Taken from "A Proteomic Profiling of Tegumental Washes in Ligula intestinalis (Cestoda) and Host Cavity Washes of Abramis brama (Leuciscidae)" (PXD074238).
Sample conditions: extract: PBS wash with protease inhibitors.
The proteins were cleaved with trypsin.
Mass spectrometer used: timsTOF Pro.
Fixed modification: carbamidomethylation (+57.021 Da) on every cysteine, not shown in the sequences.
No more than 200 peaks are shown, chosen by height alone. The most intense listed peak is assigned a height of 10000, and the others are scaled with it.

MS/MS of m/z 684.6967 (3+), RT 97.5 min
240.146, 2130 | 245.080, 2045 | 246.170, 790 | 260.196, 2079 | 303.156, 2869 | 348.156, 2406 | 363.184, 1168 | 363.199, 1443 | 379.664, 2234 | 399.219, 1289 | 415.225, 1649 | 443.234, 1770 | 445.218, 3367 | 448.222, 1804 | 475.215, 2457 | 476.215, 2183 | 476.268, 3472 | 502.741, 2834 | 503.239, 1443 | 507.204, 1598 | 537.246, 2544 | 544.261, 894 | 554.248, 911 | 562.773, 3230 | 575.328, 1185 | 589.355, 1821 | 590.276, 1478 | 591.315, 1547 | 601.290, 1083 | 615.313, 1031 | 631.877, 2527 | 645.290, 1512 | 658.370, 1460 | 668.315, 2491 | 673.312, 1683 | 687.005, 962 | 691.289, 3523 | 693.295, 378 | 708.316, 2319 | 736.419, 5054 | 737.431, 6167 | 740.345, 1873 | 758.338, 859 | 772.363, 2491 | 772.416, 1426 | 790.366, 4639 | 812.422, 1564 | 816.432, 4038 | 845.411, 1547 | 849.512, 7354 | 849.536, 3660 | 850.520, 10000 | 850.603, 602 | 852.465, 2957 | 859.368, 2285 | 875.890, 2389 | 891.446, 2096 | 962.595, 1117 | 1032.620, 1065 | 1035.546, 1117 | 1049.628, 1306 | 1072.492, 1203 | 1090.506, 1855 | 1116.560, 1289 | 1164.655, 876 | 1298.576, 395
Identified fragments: none made
Suggested sequence: none found
Precursor neutral mass: 2051.068 Da